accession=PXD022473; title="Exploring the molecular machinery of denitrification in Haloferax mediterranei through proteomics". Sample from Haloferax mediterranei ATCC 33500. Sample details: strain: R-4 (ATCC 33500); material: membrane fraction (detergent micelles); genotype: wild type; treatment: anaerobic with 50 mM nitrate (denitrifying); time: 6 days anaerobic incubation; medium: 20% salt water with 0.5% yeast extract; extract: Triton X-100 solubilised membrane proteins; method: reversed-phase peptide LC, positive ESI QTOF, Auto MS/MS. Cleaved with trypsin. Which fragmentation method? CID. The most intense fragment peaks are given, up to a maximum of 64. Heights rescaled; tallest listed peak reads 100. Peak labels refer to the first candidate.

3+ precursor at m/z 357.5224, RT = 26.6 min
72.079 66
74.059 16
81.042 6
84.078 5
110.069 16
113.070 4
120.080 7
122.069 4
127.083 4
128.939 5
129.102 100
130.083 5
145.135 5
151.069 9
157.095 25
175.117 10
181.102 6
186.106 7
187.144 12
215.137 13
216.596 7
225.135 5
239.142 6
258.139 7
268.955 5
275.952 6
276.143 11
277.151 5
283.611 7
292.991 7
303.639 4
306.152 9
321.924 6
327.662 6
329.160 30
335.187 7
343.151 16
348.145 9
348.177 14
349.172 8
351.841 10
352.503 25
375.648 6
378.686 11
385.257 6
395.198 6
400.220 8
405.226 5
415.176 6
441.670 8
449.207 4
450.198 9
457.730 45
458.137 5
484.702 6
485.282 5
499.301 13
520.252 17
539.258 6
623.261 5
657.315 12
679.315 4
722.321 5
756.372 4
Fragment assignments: y(1) +R (175.117), y(3) +MV (405.226), y(4) +D (520.252), y(5) +H (657.315), y(5)^2 (329.160), y(6) +V (756.372), y(6)^2 (378.686), y(8)^2 +TG (457.730), b(2) +GV (157.095), b(3) +T (258.139), y(8)-NH3^2 (449.207), a(2) (129.102), prec-NH3^3 (351.841), imm. V (72.079), imm. T (74.059), imm. H (110.069)
Interpretation: GVTGVHDMVR
Confidence: 0.90
Runners-up: none found
Elemental formula: C44H75N15O14S | Error: +10.7 ppm | Intensity explained: 52% | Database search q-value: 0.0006 | Protein: Amidohydrolase (HFX_2608, I3R7S6) | Residues the ladder does not order: G1-V2, M8-V9